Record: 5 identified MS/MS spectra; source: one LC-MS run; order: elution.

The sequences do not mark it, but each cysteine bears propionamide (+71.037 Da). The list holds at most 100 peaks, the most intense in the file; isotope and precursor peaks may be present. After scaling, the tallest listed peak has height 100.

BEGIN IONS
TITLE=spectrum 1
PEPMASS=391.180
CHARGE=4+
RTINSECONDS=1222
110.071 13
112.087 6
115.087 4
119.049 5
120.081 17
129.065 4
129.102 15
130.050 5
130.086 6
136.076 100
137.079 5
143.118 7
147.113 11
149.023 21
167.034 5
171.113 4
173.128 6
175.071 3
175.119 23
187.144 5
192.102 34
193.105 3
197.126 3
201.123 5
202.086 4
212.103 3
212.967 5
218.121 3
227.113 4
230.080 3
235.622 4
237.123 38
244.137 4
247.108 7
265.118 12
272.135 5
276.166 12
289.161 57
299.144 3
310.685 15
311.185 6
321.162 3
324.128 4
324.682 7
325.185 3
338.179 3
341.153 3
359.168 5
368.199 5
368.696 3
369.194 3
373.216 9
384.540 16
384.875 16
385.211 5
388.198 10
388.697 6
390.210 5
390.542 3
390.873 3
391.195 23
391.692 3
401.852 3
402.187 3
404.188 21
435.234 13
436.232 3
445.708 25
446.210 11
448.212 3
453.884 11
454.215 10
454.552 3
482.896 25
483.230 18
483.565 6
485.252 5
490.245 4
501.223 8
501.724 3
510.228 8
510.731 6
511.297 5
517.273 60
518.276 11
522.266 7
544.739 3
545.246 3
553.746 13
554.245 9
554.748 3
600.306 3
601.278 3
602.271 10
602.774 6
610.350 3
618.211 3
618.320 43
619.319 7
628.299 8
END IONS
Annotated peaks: 175.119 [y1 +R] | 490.245 [y3 +WE] | 388.198 [y5++ +RE] | 445.708 [y6++ +D] | 510.228 [y7++ +E] | 553.746 [y8++ +S] | 602.271 [y9++ +P] | 401.852 [y9+++] | 453.884 [y10+++ +R] | 482.896 [y11+++ +S] | 359.168 [b3 +DSR] | 272.135 [b5++ +PS] | 601.278 [y4-H2O] | 501.223 [y7-H2O++] | 544.739 [y8-H2O++] | 341.153 [b3-H2O] | 175.071 [a2] | 112.087 [imm. R-NH3] | 388.697 [y5++ iso1] | 402.187 [y9+++ iso1] | 446.210 [y6++ iso1] | 454.215 [y10+++ iso1] | 454.552 [y10+++ iso2] | 483.230 [y11+++ iso1] | 483.565 [y11+++ iso2] | 501.724 [y7-H2O++ iso1] | 510.731 [y7++ iso1] | 545.246 [y8-H2O++ iso1] | 554.245 [y8++ iso1] | 554.748 [y8++ iso2] | 602.774 [y9++ iso1]
Top candidate: DSRPSEDREWER
Confidence in the match: near certain, 99%
Runners-up: none in contention

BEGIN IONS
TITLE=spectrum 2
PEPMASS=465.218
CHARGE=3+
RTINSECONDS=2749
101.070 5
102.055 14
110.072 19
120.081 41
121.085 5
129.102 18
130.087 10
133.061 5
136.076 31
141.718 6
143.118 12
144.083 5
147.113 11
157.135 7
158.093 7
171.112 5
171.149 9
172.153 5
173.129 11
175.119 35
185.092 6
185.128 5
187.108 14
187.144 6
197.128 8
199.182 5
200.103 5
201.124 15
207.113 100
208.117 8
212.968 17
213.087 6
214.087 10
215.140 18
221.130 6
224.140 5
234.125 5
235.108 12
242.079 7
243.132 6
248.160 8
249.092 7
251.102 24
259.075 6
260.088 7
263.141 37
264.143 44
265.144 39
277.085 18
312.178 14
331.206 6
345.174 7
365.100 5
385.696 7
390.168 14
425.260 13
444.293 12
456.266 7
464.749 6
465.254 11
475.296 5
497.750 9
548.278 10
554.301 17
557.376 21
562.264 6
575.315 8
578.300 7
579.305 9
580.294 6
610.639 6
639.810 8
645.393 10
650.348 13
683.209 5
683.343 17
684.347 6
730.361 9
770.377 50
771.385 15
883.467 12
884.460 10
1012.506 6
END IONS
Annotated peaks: 175.119 [y1 +R] | 312.178 [y2 +H] | 425.260 [y3 +L] | 554.301 [y4 +E] | 683.343 [y5 +E] | 770.377 [y6 +S] | 385.696 [y6++] | 883.467 [y7 +I] | 1012.506 [y8 +E] | 235.108 [b2 +SF] | 158.093 [y1-NH3] | 497.750 [y8-H2O++] | 207.113 [a2] | 390.168 [M(ox)EI internal] | 102.055 [imm. E] | 110.072 [imm. H] | 120.081 [imm. F] | 121.085 [imm. F iso1] | 208.117 [a2 iso1] | 684.347 [y5 iso1] | 771.385 [y6 iso1]
Top candidate: SFM(ox)EISEELHR
Confidence in the match: near certain, 99%
Runners-up: none in contention

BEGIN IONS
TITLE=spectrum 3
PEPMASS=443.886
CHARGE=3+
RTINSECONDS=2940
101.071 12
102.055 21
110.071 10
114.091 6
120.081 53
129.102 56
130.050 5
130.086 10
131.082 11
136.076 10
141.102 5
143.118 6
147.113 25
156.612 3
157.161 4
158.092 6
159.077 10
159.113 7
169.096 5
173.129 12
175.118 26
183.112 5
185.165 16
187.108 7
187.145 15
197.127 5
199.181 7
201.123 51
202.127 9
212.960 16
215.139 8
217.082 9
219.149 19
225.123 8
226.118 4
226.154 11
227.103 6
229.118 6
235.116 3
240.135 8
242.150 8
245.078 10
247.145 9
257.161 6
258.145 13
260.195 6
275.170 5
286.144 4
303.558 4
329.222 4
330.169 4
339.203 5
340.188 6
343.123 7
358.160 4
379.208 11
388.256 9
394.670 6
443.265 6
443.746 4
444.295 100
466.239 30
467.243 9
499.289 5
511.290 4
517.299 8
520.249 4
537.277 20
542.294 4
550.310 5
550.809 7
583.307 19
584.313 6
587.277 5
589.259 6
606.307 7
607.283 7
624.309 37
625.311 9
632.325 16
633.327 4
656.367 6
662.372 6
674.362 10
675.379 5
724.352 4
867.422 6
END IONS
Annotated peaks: 175.118 [y1 +R] | 379.208 [y3 +GF] | 466.239 [y4 +S] | 537.277 [y5 +A] | 624.309 [y6 +S] | 867.422 [y9 +GSV] | 247.145 [b2 +FV] | 158.092 [y1-NH3] | 607.283 [y6-NH3] | 589.259 [b6-H2O] | 219.149 [a2] | 240.135 [VSA-H2O internal] | 258.145 [VSA internal] | 120.081 [imm. F] | 467.243 [y4 iso1] | 625.311 [y6 iso1]
Top candidate: FVTDGSVSASGFR
Confidence in the match: near certain, 99%
Runners-up: none in contention

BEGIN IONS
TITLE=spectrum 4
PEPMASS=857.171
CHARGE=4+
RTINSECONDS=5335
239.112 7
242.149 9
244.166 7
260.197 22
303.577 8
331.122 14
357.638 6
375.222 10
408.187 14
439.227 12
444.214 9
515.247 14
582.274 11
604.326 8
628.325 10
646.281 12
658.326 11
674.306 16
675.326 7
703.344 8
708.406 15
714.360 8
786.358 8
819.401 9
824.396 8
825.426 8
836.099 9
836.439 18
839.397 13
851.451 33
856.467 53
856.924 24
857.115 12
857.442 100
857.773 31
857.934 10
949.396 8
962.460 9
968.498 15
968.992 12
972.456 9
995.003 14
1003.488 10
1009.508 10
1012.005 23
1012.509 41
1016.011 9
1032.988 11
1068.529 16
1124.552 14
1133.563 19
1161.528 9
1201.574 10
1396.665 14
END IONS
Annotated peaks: 260.197 [y2 +LK] | 375.222 [y3 +D] | 851.451 [y7] | 968.498 [y16++] | 1012.005 [y17++ +S] | 1068.529 [y18++ +L] | 949.396 [b9] | 1161.528 [b11 +LV] | 1003.488 [y17-NH3++] | 1124.552 [y19-NH3++] | 1396.665 [b25-NH3++] | 331.122 [DNT internal] | 968.992 [y16++ iso1] | 1012.509 [y17++ iso1]
Top candidate: GVDNTFADELVELSTALEHQEYISFLEDLK
Confidence in the match: very likely, 90%
Runners-up: none in contention

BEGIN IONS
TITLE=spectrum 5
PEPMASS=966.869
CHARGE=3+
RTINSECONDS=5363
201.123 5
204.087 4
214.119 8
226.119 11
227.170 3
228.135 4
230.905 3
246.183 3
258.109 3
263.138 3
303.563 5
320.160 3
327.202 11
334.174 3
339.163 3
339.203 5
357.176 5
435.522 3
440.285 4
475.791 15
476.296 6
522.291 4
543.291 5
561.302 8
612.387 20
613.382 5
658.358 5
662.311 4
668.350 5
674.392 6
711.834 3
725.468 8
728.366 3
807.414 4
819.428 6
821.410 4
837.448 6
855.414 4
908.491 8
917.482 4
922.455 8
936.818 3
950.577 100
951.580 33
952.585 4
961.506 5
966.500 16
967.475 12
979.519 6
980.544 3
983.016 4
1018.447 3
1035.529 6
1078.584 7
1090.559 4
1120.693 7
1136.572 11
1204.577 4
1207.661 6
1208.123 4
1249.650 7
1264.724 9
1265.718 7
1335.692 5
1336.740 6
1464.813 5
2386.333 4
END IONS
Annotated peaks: 612.387 [y5] | 725.468 [y6 +L] | 950.577 [y8 +PQ] | 475.791 [y8++] | 1120.693 [y10 +GI] | 1264.724 [y12 +GS] | 1464.813 [y14 +EA] | 561.302 [b6] | 674.392 [b7 +L] | 837.448 [b8 +Y] | 908.491 [b9 +A] | 979.519 [b10 +A] | 1078.584 [b11 +V] | 1335.692 [b13 +QE] | 543.291 [b6-H2O] | 819.428 [b8-H2O] | 961.506 [b10-H2O] | 226.119 [PQ internal] | 228.135 [VQ internal] | 258.109 [QE internal] | 339.163 [VQE-H2O internal] | 339.203 [IPQ internal] | 357.176 [VQE internal] | 476.296 [y8++ iso1] | 951.580 [y8 iso1] | 952.585 [y8 iso2] | 1265.718 [y12 iso1]
Top candidate: TGAFALLYAAVQEVEAGSGIPQLPQLVR
Confidence in the match: very likely, 90%
Runners-up: none in contention

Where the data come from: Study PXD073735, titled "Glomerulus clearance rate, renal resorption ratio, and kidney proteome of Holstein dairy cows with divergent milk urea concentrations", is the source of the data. Derived from Bos taurus. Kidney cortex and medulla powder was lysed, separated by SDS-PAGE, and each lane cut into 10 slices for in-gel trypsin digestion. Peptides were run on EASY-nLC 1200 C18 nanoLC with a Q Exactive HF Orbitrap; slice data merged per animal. Sample conditions: strain: German Holstein; material: kidney cortex and medulla; medium: total mixed ration, 15% crude protein. The sample was digested using trypsin. Instrument for these spectra: Q Exactive HF.